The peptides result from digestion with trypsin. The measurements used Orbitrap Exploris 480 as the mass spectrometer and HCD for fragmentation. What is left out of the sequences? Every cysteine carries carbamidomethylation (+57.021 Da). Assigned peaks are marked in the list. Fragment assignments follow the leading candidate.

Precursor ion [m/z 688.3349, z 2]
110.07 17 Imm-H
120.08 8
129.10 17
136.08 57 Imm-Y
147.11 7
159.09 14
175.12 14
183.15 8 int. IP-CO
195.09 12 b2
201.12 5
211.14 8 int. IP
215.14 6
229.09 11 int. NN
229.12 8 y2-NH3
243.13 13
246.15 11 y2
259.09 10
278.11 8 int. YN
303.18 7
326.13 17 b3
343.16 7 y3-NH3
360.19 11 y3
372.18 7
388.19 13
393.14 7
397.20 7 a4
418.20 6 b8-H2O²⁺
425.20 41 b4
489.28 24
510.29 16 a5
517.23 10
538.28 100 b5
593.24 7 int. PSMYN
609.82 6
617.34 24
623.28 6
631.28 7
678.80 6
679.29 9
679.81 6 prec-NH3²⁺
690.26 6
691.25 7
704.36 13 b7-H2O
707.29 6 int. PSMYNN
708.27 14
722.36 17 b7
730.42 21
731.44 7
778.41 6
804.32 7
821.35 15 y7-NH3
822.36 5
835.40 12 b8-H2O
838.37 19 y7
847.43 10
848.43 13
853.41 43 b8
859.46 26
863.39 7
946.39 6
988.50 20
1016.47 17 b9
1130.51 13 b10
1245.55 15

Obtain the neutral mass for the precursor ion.
The value is 1374.655 Da, the product of (m/z − 1.00728) and 2.

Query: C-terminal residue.
That is leucine or isoleucine (L/I).

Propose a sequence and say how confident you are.
HGMVIPSMYNNL
Est. probability: 90%
Competing matches: none

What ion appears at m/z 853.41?
What appears at m/z 853.41 is b8, namely the first 8 residues (HGMVIPSM), charge 1+.